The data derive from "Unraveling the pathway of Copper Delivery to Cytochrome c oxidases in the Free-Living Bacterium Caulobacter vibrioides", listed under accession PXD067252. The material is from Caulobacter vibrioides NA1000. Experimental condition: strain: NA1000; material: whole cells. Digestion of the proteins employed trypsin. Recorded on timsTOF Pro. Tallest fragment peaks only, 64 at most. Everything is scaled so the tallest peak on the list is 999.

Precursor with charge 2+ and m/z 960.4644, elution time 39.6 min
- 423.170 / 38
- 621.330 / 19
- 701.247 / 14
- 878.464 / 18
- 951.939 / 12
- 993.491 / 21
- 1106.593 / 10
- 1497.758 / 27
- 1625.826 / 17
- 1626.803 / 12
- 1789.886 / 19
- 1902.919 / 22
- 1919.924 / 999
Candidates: {"MYQYDLIDKEFLADR": "very likely"}
PTMs: none; Error: +0.4 ppm; Matched intensity: 96%; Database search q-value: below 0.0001; Species: Caulobacter vibrioides; Residues the ladder does not order: M1-Y2, Y4-D5, K9-E10, F11-R15
Fragment matches: prec = 1919.92; b3 = 423.17; y12 = 1497.76; y8 = 993.49; y5 = 621.33; y7 = 878.46; y13 = 1625.83; b5 = 701.25; prec-NH3^2+ = 951.94; y9 = 1106.59